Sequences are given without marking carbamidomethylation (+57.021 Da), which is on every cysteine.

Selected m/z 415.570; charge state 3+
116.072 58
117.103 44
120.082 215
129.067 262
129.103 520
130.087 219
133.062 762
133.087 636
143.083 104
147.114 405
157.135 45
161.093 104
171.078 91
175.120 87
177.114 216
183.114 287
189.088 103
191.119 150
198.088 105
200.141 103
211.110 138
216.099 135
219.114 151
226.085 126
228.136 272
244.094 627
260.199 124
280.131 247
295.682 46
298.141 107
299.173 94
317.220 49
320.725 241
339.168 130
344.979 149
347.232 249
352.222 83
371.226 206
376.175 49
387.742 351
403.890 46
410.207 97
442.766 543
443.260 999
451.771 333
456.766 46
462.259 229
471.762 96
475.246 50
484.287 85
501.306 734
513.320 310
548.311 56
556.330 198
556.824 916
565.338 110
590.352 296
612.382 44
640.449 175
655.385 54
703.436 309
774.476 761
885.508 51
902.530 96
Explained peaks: 147.11 = y1, 260.20 = y2, 347.23 = y3, 462.26 = y4, 590.35 = y5, 295.68 = y5++, 703.44 = y6, 352.22 = y6++, 774.48 = y7, 387.74 = y7++, 902.53 = y8, 451.77 = y8++, 501.31 = y9++, 565.34 = y10++, 244.09 = b2, 129.10 = y1-H2O, 130.09 = y1-NH3, 885.51 = y8-NH3, 442.77 = y8-H2O++, 443.26 = y8-NH3++, 556.33 = y10-H2O++, 556.82 = y10-NH3++, 226.09 = b2-H2O, 216.10 = a2, 200.14 = QV-CO internal, 228.14 = QV internal, 299.17 = VQA internal
Peptide matches: {"N[+0.9840]QVQALKDSLK": 0.85, "NQ[+0.9840]VQALKDSLK": 0.15}
The doubt is over which residue is modified.
Modified residues: deamidation on N1 | Formula: C53H93N15O19 | Protein match: DNA polymerase epsilon subunit 2 (POLE2, P56282) | Neutral mass: 1243.688 Da

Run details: The specimen is from Homo sapiens. Digestion: trypsin. The technique used to fragment the peptides was HCD.